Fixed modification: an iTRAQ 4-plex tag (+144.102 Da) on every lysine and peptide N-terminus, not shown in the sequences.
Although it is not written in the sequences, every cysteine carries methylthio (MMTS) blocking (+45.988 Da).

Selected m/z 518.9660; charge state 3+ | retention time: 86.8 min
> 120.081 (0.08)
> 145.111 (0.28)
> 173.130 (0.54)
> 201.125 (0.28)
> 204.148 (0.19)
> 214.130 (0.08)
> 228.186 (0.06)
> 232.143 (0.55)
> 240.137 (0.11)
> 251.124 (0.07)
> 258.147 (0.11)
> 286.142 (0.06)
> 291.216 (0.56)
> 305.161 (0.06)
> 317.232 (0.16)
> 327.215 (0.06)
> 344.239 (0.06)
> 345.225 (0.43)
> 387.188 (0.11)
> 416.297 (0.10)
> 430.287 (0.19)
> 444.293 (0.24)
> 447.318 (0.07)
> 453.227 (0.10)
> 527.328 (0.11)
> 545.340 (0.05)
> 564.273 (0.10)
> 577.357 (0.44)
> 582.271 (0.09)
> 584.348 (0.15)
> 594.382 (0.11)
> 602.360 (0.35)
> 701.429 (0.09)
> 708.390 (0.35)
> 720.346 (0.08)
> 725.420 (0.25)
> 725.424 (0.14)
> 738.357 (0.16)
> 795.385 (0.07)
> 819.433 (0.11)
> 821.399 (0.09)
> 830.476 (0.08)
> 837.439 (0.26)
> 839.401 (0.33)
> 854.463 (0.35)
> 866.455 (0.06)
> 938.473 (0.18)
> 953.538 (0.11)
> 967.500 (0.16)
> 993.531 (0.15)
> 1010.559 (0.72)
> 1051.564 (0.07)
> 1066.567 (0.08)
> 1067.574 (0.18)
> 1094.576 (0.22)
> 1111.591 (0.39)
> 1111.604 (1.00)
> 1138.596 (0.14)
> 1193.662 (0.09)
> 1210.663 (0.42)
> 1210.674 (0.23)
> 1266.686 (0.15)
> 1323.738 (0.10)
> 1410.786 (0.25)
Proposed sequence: SIVTGVEMFRK - 99%
Mods: only the fixed ones; Calculated monoisotopic mass: 1553.8843 Da; Precursor mass error: -5.2 ppm; Explained intensity: 69%; Bonds covered: 10 of 10; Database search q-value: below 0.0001; Organism: Acidithiobacillus ferrooxidans; Precursor neutral mass: 1553.876 Da; Order not shown by the fragments: none
Peak identities:
  1111.604 y8
  1010.559 y7
  291.216 y1
  232.143 b1
  173.130 internal-VT-CO
  577.357 y3-NH3
  345.225 b2
  854.463 y5
  602.360 b5
  708.390 y4-NH3
  145.111 whole tag
  201.125 internal-VT
  837.439 y5-NH3
  444.293 b3
  1210.674 y9
  1094.576 y8-NH3
  204.148 a1
  430.287 y2-NH3
  317.232 a2
  993.531 y7-NH3
  584.348 b5-H2O
  725.424 y4
  953.538 y6
  594.382 y3
  387.188 internal-TGVE
  527.328 b4-H2O
  416.297 a3
  1323.738 y10
  701.429 b6
  1193.662 y9-NH3
  830.476 b7
  120.081 imm. F
  447.318 y2
  286.142 internal-GVE
  327.215 b2-H2O
  545.340 b4

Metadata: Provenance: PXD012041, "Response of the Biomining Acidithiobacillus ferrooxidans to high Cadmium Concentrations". Organism: Acidithiobacillus ferrooxidans ATCC 53993. Conditions of this sample: strain: ATCC 53993; material: cells; itraq mix: control (114), adapted to 100 mM CdSO4 (115), 60 min shock in 75 mM CdSO4 (116). Proteins were subjected to digestion with trypsin. Tandem mass spectra were obtained on TripleTOF 5600.